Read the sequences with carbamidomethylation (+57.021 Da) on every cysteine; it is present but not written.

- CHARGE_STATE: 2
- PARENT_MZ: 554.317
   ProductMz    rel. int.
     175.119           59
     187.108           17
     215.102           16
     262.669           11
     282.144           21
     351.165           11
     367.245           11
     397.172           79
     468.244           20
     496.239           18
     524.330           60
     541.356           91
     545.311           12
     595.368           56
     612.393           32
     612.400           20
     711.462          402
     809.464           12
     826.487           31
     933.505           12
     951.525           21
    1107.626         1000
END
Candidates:
* (-17.03)-QAVDVAPLRR | high
PTMs: cyclisation to pyroglutamate on the N-terminus | Elemental formula: C48H82N16O14 | Theoretical neutral mass: 1106.6196 Da | Backbone bonds with an ion: 5 of 9 | Species: Caenorhabditis elegans | Stretches of unproven order: Q1-V3, P7-R9
Assigned peaks: 175.119 = y1 +R, 541.356 = y4 +PLR, 612.393 = y5 +A, 711.462 = y6 +V, 826.487 = y7 +D, 282.144 = b3 +(-17.03)-QAV, 397.172 = b4 +D, 496.239 = b5 +V, 933.505 = b9, 524.330 = y4-NH3, 595.368 = y5-NH3, 809.464 = y7-NH3, 468.244 = a5, 545.311 = parent-H2O^2, 1107.626 = parent, 187.108 = internal-VD-CO, 215.102 = internal-VD, 367.245 = internal-PLR

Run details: The biological source of the sample is Caenorhabditis elegans. Sample conditions: material: whole worm lysate, RNA bait pulldown; time: gravid adult; medium: NGM plates with E. coli HB101. Enzyme used for proteolysis: trypsin. Recorded on Q Exactive. Processing: isotope clusters collapsed and converted to charge 1; other peaks left as measured.